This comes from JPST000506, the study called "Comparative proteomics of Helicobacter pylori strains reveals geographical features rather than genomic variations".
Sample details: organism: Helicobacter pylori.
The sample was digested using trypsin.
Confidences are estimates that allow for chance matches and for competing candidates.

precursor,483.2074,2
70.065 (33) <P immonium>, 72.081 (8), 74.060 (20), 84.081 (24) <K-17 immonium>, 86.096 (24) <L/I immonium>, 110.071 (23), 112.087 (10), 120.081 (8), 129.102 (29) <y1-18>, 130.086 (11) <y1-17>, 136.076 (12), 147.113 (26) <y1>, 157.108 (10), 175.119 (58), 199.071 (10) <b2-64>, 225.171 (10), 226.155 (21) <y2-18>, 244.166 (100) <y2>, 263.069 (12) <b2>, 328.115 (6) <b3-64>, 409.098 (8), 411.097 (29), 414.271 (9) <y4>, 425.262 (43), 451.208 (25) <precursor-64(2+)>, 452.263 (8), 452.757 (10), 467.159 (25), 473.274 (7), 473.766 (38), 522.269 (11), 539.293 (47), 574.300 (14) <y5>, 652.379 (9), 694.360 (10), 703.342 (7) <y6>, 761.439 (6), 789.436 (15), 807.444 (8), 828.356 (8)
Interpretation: M[Oxidation]DEC[Carbamidomethyl]GLPK, 99%
Modifications: oxidation on M1 and carbamidomethylation on C4 | Theoretical neutral mass: 964.3994 Da | Matched intensity: 44% | Bonds covered: 5 of 7 | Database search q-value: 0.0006 | Source protein: Bifunctional DNA-directed RNA polymerase subunit beta-beta' (rpoBC, O25806) | Position in protein: 1752-1759 | Species: Helicobacter pylori